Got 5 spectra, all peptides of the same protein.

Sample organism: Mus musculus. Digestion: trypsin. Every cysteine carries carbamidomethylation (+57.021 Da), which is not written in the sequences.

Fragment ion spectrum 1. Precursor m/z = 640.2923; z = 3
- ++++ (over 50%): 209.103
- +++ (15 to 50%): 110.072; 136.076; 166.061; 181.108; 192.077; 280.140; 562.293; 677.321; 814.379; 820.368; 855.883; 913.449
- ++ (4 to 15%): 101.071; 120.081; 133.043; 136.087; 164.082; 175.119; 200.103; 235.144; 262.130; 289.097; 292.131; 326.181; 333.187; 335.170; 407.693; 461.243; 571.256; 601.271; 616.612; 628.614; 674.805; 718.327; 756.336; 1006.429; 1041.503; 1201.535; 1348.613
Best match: AHAGAYFCQVHDTQGTR
Posterior probability: 99%
Peaks accounted for: 175.119 -> y1 +R; 333.187 -> y3 +GT; 461.243 -> y4 +Q; 562.293 -> y5 +T; 677.321 -> y6 +D; 814.379 -> y7 +H; 407.693 -> y7++; 913.449 -> y8 +V; 1041.503 -> y9 +Q; 1201.535 -> y10 +C; 601.271 -> y10++; 1348.613 -> y11 +F; 674.805 -> y11++; 756.336 -> y12++ +Y; 820.368 -> y14++ +GA; 855.883 -> y15++ +A; 616.612 -> y16+++ +H; 209.103 -> b2 +AH; 280.140 -> b3 +A; 571.256 -> b6 +GAY; 718.327 -> b7 +F; 262.130 -> b3-H2O; 181.108 -> a2; 200.103 -> int AGA; 289.097 -> int CQ; 292.131 -> int GAY; 101.071 -> Q immonium; 110.072 -> H immonium; 120.081 -> F immonium; 133.043 -> C(cam) immonium; 136.076 -> Y immonium

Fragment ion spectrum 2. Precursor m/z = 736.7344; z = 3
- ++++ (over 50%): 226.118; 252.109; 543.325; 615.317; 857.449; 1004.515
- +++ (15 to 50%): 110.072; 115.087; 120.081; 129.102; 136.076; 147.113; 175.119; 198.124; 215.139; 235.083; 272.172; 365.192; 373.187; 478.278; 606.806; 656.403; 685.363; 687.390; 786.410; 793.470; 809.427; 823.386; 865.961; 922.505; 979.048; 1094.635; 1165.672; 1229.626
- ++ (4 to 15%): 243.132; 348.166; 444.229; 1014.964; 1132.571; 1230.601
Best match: NHILLEDAHASTLHLPAVTR
Posterior probability: 99%
Peaks accounted for: 175.119 -> y1 +R; 543.325 -> y5; 656.403 -> y6 +L; 793.470 -> y7 +H; 1094.635 -> y10 +STL; 1165.672 -> y11 +A; 687.390 -> y13++ +AH; 809.427 -> y15++ +ED; 865.961 -> y16++ +L; 922.505 -> y17++ +L; 979.048 -> y18++ +I; 252.109 -> b2 +NH; 365.192 -> b3 +I; 478.278 -> b4 +L; 857.449 -> y16-NH3++; 235.083 -> b2-NH3; 348.166 -> b3-NH3; 215.139 -> int TL; 243.132 -> int LE; 110.072 -> H immonium

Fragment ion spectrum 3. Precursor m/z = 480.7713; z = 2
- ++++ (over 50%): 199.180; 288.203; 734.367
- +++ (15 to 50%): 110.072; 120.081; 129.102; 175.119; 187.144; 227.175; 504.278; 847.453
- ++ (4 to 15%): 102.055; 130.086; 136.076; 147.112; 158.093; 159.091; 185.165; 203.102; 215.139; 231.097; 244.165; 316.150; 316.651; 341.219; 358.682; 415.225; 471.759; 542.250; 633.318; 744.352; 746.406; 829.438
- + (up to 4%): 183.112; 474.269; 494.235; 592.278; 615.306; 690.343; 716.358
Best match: LLTETDIR
Posterior probability: 99%
Peaks accounted for: 175.119 -> y1 +R; 288.203 -> y2 +I; 504.278 -> y4 +TD; 633.318 -> y5 +E; 734.367 -> y6 +T; 847.453 -> y7 +L; 227.175 -> b2 +LL; 158.093 -> y1-NH3; 615.306 -> y5-H2O; 716.358 -> y6-H2O; 358.682 -> y6-H2O++; 829.438 -> y7-H2O; 415.225 -> y7-H2O++; 199.180 -> a2; 187.144 -> int LT-CO; 203.102 -> int TE-CO; 215.139 -> int LT; 231.097 -> int TE; 102.055 -> E immonium

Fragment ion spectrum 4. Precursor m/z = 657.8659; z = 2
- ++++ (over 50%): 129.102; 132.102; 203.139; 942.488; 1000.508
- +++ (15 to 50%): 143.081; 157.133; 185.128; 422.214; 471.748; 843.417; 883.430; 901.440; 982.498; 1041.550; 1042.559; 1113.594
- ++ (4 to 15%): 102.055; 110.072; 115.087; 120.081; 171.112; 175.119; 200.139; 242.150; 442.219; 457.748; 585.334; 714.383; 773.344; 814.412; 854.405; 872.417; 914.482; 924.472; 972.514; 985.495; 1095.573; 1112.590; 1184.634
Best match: KNTIQEEVVAAL
Posterior probability: 99%
Peaks accounted for: 132.102 -> y1 +L; 203.139 -> y2 +A; 585.334 -> b5; 714.383 -> b6 +E; 843.417 -> b7 +E; 422.214 -> b7++; 942.488 -> b8 +V; 471.748 -> b8++; 1041.550 -> b9 +V; 1112.590 -> b10 +A; 185.128 -> y2-H2O; 924.472 -> b8-H2O; 1095.573 -> b10-NH3; 115.087 -> int AA-CO; 143.081 -> int AA; 171.112 -> int VA; 242.150 -> int IQ; 102.055 -> E immonium; 1042.559 -> b9 iso1

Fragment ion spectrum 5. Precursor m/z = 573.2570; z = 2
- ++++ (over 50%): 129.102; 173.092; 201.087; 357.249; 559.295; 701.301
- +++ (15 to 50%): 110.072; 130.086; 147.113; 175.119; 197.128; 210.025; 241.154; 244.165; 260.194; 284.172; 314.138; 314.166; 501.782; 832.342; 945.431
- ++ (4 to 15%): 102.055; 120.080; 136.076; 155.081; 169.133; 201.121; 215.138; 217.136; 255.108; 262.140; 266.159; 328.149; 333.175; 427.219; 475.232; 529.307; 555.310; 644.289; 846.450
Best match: AELMGNMDHK
Posterior probability: 99%
Peaks accounted for: 147.113 -> y1 +K; 284.172 -> y2 +H; 644.289 -> y5 +NMD; 701.301 -> y6 +G; 832.342 -> y7 +M; 945.431 -> y8 +L; 201.087 -> b2 +AE; 314.166 -> b3 +L; 129.102 -> y1-H2O; 130.086 -> y1-NH3; 266.159 -> y2-H2O; 173.092 -> a2; 102.055 -> E immonium; 110.072 -> H immonium

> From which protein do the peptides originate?
Sialoadhesin (Siglec1, Q62230).